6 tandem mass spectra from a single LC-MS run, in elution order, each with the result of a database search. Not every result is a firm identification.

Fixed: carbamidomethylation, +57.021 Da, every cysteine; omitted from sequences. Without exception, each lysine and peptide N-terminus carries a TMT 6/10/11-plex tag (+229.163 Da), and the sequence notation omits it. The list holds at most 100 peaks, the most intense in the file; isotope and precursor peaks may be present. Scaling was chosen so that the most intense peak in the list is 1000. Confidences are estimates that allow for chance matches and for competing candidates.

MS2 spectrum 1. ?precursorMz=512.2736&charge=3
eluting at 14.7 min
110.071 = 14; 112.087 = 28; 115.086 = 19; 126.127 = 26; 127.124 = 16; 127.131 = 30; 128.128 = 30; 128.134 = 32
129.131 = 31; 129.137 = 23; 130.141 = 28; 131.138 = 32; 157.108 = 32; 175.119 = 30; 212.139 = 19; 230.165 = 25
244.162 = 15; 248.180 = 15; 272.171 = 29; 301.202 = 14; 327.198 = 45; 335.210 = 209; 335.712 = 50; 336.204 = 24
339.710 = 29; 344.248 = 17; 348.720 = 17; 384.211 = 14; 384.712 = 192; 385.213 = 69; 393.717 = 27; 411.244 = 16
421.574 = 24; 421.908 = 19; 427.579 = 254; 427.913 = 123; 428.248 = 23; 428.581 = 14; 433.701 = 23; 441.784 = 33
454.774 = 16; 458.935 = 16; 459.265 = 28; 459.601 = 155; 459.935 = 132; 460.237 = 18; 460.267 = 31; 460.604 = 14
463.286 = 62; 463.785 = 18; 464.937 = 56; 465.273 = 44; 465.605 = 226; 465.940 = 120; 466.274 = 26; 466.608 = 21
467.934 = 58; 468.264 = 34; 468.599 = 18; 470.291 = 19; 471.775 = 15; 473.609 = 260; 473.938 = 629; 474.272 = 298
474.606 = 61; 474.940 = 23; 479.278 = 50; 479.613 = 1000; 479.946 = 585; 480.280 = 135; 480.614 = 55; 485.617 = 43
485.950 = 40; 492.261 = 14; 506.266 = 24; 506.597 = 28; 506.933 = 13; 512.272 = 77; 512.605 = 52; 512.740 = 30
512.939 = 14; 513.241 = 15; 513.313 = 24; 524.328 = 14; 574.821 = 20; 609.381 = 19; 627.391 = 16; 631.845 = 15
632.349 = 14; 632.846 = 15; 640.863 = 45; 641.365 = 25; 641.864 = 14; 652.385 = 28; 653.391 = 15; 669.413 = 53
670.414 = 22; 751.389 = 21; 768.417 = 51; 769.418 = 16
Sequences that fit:
1. RTPS[Phospho]DGAIRPR (probable)
2. RT[Phospho]PSDGAIRPR (outside chance)
The site of the modification is ambiguous.
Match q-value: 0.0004
What each peak is, taking the likeliest candidate: 175.119 is y1, 272.171 is y2, 669.413 is y6, 335.210 is y6 2+, 244.162 is b2 2+, 433.701 is b5 2+, 157.108 is y1-H2O, 411.244 is y3-NH3, 524.328 is y4-NH3, 652.385 is y6-NH3, 384.211 is y7-NH3 2+, 470.291 is b2-NH3, 327.198 is b4-H3PO4 2+, 768.417 is b5-H3PO4, 384.712 is b5-H3PO4 2+, 479.613 is parent-H3PO4 3+, 506.266 is parent-H2O 3+, 506.597 is parent-NH3 3+, 512.272 is parent 3+, 112.087 is immonium R-NH3, 126.127 is tag reporter, 127.124 is tag reporter, 127.131 is tag reporter, 128.128 is tag reporter, 128.134 is tag reporter, 129.131 is tag reporter, 129.137 is tag reporter, 130.141 is tag reporter, 131.138 is tag reporter, 335.712 is y6 2+ iso1, 385.213 is b5-H3PO4 2+ iso1, 479.946 is parent-H3PO4 3+ iso1, 480.280 is parent-H3PO4 3+ iso2, 480.614 is parent-H3PO4 3+ iso3, 506.933 is parent-NH3 3+ iso1, 512.605 is parent 3+ iso1, 512.939 is parent 3+ iso2, 653.391 is y6-NH3 iso1, 670.414 is y6 iso1, 769.418 is b5-H3PO4 iso1

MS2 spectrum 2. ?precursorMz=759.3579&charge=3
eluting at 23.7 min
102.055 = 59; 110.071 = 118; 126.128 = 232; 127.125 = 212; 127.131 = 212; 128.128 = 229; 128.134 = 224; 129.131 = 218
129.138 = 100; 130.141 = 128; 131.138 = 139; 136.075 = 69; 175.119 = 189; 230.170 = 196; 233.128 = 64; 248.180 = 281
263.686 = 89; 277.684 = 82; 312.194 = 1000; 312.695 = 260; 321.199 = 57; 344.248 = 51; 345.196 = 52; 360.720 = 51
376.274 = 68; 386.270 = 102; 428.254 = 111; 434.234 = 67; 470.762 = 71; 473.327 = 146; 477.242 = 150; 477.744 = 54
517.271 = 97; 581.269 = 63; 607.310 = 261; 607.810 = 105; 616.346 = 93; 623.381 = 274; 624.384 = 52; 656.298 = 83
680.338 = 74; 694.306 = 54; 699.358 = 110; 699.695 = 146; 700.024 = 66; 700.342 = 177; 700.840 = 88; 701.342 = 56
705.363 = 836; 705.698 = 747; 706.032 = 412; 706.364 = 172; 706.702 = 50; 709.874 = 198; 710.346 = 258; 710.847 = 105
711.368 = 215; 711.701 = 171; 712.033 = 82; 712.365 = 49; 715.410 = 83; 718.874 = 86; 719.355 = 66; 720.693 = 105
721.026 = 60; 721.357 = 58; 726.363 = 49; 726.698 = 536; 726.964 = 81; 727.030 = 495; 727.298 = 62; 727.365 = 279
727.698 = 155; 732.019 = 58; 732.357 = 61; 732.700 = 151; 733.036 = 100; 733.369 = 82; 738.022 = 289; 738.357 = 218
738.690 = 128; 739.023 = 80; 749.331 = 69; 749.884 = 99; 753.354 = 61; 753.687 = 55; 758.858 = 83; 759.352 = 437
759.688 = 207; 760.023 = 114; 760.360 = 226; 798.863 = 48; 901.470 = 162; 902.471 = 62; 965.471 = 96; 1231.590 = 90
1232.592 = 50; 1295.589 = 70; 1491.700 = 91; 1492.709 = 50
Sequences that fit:
1. RPAS[Phospho]PYGGTDGEVVM[Oxidation]ATSR (secure)
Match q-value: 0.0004
What each peak is: 175.119 is y1, 434.234 is y4, 581.269 is y5, 680.338 is y6, 965.471 is y9, 1295.589 is y13, 386.270 is b1, 277.684 is b3 2+, 656.298 is b10 2+, 749.331 is b12 2+, 798.863 is b13 2+, 517.271 is y5-CH4SO, 715.410 is y7-CH4SO, 901.470 is y9-CH4SO, 1231.590 is y13-CH4SO, 1491.700 is y15-CH4SO, 623.381 is b4-H3PO4, 312.194 is b4-H3PO4 2+, 360.720 is b5-H3PO4 2+, 470.762 is b7-H3PO4 2+, 607.310 is b10-H3PO4 2+, 700.342 is b12-H3PO4 2+, 726.698 is parent-H3PO4 3+, 738.022 is parent-CH4SO 3+, 753.354 is parent-H2O 3+, 759.352 is parent 3+, 102.055 is immonium E, 136.075 is immonium Y, 230.170 is tag ion, 126.128 is tag reporter, 127.125 is tag reporter, 127.131 is tag reporter, 128.128 is tag reporter, 128.134 is tag reporter, 129.131 is tag reporter, 129.138 is tag reporter, 130.141 is tag reporter, 131.138 is tag reporter, 312.695 is b4-H3PO4 2+ iso1, 607.810 is b10-H3PO4 2+ iso1, 624.384 is b4-H3PO4 iso1, 700.840 is b12-H3PO4 2+ iso1, 701.342 is b12-H3PO4 2+ iso2, 727.030 is parent-H3PO4 3+ iso1, 727.365 is parent-H3PO4 3+ iso2, 727.698 is parent-H3PO4 3+ iso3, 738.357 is parent-CH4SO 3+ iso1, 738.690 is parent-CH4SO 3+ iso2, 739.023 is parent-CH4SO 3+ iso3, 753.687 is parent-H2O 3+ iso1, 759.688 is parent 3+ iso1, 760.023 is parent 3+ iso2, 760.360 is parent 3+ iso3, 902.471 is y9-CH4SO iso1, 1232.592 is y13-CH4SO iso1, 1492.709 is y15-CH4SO iso1

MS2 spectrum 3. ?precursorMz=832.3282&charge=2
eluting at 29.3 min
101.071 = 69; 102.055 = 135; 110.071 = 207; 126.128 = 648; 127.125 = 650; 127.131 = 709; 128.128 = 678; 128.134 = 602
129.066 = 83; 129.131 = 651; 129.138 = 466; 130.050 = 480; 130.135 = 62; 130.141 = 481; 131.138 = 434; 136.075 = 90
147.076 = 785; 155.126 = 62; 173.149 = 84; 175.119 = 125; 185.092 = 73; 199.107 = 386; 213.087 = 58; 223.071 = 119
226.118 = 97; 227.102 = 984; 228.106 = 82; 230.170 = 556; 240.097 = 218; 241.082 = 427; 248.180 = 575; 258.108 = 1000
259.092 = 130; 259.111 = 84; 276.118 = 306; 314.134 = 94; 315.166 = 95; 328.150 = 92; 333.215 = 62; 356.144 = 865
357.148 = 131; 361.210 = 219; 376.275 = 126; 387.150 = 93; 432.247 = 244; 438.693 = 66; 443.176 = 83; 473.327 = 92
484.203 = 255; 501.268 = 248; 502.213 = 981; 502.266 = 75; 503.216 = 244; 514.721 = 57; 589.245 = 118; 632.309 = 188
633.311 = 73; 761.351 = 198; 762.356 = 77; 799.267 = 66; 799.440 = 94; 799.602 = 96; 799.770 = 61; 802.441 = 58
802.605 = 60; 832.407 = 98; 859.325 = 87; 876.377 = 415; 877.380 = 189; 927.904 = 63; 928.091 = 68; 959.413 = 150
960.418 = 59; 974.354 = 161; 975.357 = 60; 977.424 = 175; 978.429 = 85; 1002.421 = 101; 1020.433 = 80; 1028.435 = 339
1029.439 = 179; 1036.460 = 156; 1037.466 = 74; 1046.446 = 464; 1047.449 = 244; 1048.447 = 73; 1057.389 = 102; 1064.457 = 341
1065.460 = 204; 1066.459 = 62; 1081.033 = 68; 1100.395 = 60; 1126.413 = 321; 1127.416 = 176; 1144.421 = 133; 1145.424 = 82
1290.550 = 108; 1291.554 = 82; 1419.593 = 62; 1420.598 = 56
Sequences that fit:
1. MAS[Phospho]MEDTSPEEQ (secure)
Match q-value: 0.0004
What each peak is: 147.076 is y1, 276.118 is y2, 502.213 is y4, 589.245 is y5, 361.210 is b1, 432.247 is b2, 859.325 is b5, 974.354 is b6, 129.066 is y1-H2O, 258.108 is y2-H2O, 259.092 is y2-NH3, 387.150 is y3-H2O, 484.203 is y4-H2O, 501.268 is b3-H3PO4, 632.309 is b4-H3PO4, 761.351 is b5-H3PO4, 876.377 is b6-H3PO4, 977.424 is b7-H3PO4, 1057.389 is b7-H2O, 1064.457 is b8-H3PO4, 1144.421 is b8-H2O, 1290.550 is b10-H3PO4, 1419.593 is b11-H3PO4, 333.215 is a1, 185.092 is int SP, 199.107 is int PE-CO, 227.102 is int PE, 314.134 is int SPE, 356.144 is int PEE, 443.176 is int SPEE, 101.071 is immonium Q, 102.055 is immonium E, 230.170 is tag ion, 126.128 is tag reporter, 127.125 is tag reporter, 127.131 is tag reporter, 128.128 is tag reporter, 128.134 is tag reporter, 129.131 is tag reporter, 129.138 is tag reporter, 130.135 is tag reporter, 130.141 is tag reporter, 131.138 is tag reporter, 228.106 is int PE iso1, 259.111 is y2-H2O iso1, 357.148 is int PEE iso1, 503.216 is y4 iso1, 633.311 is b4-H3PO4 iso1, 762.356 is b5-H3PO4 iso1, 877.380 is b6-H3PO4 iso1, 975.357 is b6 iso1, 978.429 is b7-H3PO4 iso1, 1065.460 is b8-H3PO4 iso1, 1066.459 is b8-H3PO4 iso2, 1145.424 is b8-H2O iso1, 1291.554 is b10-H3PO4 iso1, 1420.598 is b11-H3PO4 iso1

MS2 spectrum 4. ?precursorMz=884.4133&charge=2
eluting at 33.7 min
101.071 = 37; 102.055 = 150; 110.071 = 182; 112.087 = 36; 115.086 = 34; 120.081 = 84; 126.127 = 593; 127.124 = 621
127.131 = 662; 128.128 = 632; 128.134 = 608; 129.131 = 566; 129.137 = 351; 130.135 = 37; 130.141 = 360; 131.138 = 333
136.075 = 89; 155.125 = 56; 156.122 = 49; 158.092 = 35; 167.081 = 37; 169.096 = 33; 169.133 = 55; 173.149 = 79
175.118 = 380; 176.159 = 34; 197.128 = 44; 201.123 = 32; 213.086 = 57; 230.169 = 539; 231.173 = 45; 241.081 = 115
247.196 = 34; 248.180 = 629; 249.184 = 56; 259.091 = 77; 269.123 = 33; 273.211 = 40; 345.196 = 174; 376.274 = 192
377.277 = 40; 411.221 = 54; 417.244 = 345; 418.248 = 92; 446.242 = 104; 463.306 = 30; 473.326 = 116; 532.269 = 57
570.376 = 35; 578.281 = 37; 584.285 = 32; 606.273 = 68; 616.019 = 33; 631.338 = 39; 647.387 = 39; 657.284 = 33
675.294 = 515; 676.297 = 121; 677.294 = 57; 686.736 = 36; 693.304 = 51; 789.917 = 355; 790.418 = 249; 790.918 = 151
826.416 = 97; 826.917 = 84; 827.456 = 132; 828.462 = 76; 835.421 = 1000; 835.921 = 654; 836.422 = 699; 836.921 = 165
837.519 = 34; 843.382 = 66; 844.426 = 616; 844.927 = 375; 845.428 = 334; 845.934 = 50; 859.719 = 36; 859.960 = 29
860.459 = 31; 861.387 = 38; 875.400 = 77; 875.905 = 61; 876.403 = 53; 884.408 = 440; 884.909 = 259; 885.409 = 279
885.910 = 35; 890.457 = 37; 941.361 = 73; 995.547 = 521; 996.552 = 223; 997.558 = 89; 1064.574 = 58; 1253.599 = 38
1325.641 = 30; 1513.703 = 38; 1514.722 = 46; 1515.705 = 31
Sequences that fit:
1. DTCS[Phospho]PAPVVDLER (secure)
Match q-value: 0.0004
What each peak is: 175.118 is y1, 417.244 is y3, 532.269 is y4, 631.338 is y5, 827.456 is y7, 995.547 is y9, 345.196 is b1, 446.242 is b2, 606.273 is b3, 941.361 is b6, 158.092 is y1-NH3, 1064.574 is y10-H3PO4, 1325.641 is y12-H3PO4, 675.294 is b4-H3PO4, 843.382 is b6-H3PO4, 1253.599 is b10-H3PO4, 578.281 is a3, 835.421 is parent-H3PO4 2+, 875.400 is parent-H2O 2+, 884.408 is parent 2+, 169.096 is int PA, 169.133 is int PV-CO, 197.128 is int PV, 411.221 is int PVVD, 102.055 is immonium E, 112.087 is immonium R-NH3, 230.169 is tag ion, 126.127 is tag reporter, 127.124 is tag reporter, 127.131 is tag reporter, 128.128 is tag reporter, 128.134 is tag reporter, 129.131 is tag reporter, 129.137 is tag reporter, 130.135 is tag reporter, 130.141 is tag reporter, 131.138 is tag reporter, 231.173 is tag ion iso1, 418.248 is y3 iso1, 676.297 is b4-H3PO4 iso1, 828.462 is y7 iso1, 835.921 is parent-H3PO4 2+ iso1, 836.422 is parent-H3PO4 2+ iso2, 836.921 is parent-H3PO4 2+ iso3, 875.905 is parent-H2O 2+ iso1, 876.403 is parent-H2O 2+ iso2, 884.909 is parent 2+ iso1, 885.409 is parent 2+ iso2, 885.910 is parent 2+ iso3, 996.552 is y9 iso1, 997.558 is y9 iso2

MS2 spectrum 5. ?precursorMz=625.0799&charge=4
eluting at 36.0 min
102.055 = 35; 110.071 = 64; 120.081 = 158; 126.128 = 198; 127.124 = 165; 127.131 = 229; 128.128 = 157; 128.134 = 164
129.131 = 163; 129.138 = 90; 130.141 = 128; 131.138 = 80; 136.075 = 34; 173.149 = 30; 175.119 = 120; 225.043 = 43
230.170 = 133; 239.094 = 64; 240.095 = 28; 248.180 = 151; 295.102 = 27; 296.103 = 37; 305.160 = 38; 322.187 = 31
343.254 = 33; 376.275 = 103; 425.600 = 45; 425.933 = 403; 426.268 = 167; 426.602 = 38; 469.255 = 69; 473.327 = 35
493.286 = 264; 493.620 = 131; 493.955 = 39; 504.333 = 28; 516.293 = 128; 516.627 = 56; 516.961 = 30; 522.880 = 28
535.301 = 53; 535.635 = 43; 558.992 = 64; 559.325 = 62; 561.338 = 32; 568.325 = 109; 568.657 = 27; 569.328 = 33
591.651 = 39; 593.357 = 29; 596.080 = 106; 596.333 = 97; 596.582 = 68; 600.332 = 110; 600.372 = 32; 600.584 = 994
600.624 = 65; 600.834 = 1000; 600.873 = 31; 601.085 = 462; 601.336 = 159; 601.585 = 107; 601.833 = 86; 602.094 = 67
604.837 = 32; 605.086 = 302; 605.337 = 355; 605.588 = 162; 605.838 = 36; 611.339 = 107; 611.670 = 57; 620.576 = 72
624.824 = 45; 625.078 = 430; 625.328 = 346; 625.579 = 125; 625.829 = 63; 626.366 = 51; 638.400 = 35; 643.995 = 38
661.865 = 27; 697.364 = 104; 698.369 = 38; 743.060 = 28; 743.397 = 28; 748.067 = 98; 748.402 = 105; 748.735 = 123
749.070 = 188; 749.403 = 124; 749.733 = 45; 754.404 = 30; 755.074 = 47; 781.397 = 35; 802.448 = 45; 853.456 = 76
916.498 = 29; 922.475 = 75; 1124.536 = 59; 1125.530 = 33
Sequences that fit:
1. SKKEDSDS[Phospho]GVEVFFR (favoured)
2. SKKEDS[Phospho]DSGVEVFFR (outside chance)
The site of the modification is ambiguous.
What each peak is, taking the likeliest candidate: 175.119 is y1, 322.187 is y2, 469.255 is y3, 568.325 is y4, 697.364 is y5, 853.456 is y7, 638.400 is b5 2+, 425.933 is b5 3+, 493.286 is b7 3+, 643.995 is b11 3+, 305.160 is y2-NH3, 922.475 is y8-H3PO4, 1124.536 is y10-H3PO4, 802.448 is b9-H3PO4 2+, 916.498 is b11-H3PO4 2+, 600.584 is parent-H3PO4 4+, 620.576 is parent-H2O 4+, 625.078 is parent 4+, 102.055 is immonium E, 120.081 is immonium F, 230.170 is tag ion, 126.128 is tag reporter, 127.124 is tag reporter, 127.131 is tag reporter, 128.128 is tag reporter, 128.134 is tag reporter, 129.131 is tag reporter, 129.138 is tag reporter, 130.141 is tag reporter, 131.138 is tag reporter, 426.268 is b5 3+ iso1, 426.602 is b5 3+ iso2, 493.620 is b7 3+ iso1, 493.955 is b7 3+ iso2, 569.328 is y4 iso1, 600.834 is parent-H3PO4 4+ iso1, 601.085 is parent-H3PO4 4+ iso2, 601.336 is parent-H3PO4 4+ iso3, 625.328 is parent 4+ iso1, 625.579 is parent 4+ iso2, 625.829 is parent 4+ iso3, 698.369 is y5 iso1, 1125.530 is y10-H3PO4 iso1

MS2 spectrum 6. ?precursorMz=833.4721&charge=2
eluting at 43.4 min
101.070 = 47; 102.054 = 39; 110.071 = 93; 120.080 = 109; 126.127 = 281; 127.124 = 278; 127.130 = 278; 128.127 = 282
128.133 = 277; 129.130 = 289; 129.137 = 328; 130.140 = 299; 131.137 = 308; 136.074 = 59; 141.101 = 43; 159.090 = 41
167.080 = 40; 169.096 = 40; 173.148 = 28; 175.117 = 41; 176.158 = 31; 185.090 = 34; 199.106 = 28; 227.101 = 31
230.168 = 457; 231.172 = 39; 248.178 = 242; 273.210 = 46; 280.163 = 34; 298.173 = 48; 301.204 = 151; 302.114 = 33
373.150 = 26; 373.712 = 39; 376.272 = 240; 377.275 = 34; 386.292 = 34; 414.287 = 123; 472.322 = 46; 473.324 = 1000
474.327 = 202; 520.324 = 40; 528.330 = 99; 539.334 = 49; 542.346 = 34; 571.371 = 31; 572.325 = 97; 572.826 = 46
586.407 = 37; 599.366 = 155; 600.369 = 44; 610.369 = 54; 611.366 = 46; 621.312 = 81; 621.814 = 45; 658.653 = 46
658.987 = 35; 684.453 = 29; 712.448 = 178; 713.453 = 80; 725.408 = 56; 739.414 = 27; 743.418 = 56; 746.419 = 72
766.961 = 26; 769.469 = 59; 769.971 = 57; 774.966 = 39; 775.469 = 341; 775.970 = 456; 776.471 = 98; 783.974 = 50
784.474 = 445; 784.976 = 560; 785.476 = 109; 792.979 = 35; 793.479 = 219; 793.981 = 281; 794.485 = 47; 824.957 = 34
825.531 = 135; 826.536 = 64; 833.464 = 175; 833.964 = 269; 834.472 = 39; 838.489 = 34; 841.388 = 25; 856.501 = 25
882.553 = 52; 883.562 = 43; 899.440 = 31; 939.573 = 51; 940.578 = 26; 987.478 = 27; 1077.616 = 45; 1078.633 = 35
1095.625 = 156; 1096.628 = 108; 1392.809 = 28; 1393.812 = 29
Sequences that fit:
1. AINALLGGSS[Phospho]PK (probable)
2. AINALLGGS[Phospho]SPK (outside chance)
The site of the modification is ambiguous.
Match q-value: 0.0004
What each peak is, taking the likeliest candidate: 376.272 is y1, 473.324 is y2, 841.388 is y6, 301.204 is b1, 414.287 is b2, 528.330 is b3, 599.366 is b4, 712.448 is b5, 825.531 is b6, 882.553 is b7, 939.573 is b8, 542.346 is y3-H3PO4, 743.418 is y6-H3PO4, 856.501 is y7-H3PO4, 1095.625 is b10-H3PO4, 273.210 is a1, 386.292 is a2, 571.371 is a4, 684.453 is a5, 784.474 is parent-H3PO4 2+, 824.957 is parent-NH3 2+, 833.464 is parent 2+, 230.168 is tag ion, 126.127 is tag reporter, 127.124 is tag reporter, 127.130 is tag reporter, 128.127 is tag reporter, 128.133 is tag reporter, 129.130 is tag reporter, 129.137 is tag reporter, 130.140 is tag reporter, 131.137 is tag reporter, 231.172 is tag ion iso1, 377.275 is y1 iso1, 474.327 is y2 iso1, 600.369 is b4 iso1, 713.453 is b5 iso1, 784.976 is parent-H3PO4 2+ iso1, 785.476 is parent-H3PO4 2+ iso2, 826.536 is b6 iso1, 833.964 is parent 2+ iso1, 834.472 is parent 2+ iso2, 883.562 is b7 iso1, 940.578 is b8 iso1, 1096.628 is b10-H3PO4 iso1

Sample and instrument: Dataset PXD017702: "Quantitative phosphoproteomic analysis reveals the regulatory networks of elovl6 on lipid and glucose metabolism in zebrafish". Organism of origin: Danio rerio. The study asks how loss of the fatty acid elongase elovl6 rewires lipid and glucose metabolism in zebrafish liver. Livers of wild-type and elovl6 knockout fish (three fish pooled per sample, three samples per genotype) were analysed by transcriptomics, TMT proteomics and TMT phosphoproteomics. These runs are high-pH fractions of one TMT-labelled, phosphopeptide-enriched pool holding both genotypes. The sample: material: liver; extract: IMAC phosphopeptide enrichment; tmt mix: wild type and elovl6 knockout livers. The enzyme used for digestion was trypsin. The spectra come from Q Exactive Plus, and fragmentation was by HCD.